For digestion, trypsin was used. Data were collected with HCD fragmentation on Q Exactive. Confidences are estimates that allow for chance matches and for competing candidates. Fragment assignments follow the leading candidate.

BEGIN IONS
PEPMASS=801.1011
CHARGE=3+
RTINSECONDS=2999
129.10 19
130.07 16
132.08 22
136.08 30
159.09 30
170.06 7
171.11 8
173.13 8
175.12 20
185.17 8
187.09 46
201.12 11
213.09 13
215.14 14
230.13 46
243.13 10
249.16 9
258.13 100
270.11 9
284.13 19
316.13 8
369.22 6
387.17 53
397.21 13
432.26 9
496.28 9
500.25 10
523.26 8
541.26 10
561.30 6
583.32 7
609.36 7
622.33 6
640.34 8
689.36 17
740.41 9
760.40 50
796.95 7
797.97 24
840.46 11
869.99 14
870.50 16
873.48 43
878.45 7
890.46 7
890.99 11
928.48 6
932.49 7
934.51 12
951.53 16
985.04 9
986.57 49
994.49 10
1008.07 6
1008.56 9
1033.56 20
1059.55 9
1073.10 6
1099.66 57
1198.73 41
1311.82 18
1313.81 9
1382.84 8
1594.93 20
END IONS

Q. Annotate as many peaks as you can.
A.
  175.12 y1
  432.26 y3
  561.30 y4
  689.36 y5
  760.40 y6
  873.48 y7
  986.57 y8
  1099.66 y9
  1198.73 y10
  1311.82 y11
  1382.84 y12
  1594.93 y14
  797.97 y14^2
  869.99 y16^2
  951.53 y17^2
  1008.07 y18^2
  258.13 b2
  387.17 b3
  500.25 b4
  230.13 a2
  213.09 internal-PN(deam)
  215.14 internal-EL-CO
  243.13 internal-EL
  284.13 internal-PN(deam)A
  316.13 internal-WE
  397.21 internal-PN(deam)AL
  496.28 internal-PN(deam)ALV
  609.36 internal-PN(deam)ALVL
  136.08 Y immonium
  159.09 W immonium
  870.50 y16^2 M+1
  1008.56 y18^2 M+1

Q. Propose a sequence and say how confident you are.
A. AWELYGSPN(deam)ALVLLIAQEKER 0.95

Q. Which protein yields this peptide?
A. Glutathione synthetase (GSS, P48637), residues 195 to 215.

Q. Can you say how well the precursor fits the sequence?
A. The error is +5.2 ppm relative to the theoretical m/z of 801.0969.

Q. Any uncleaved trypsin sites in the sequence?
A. Yes: after K19 (1 in all).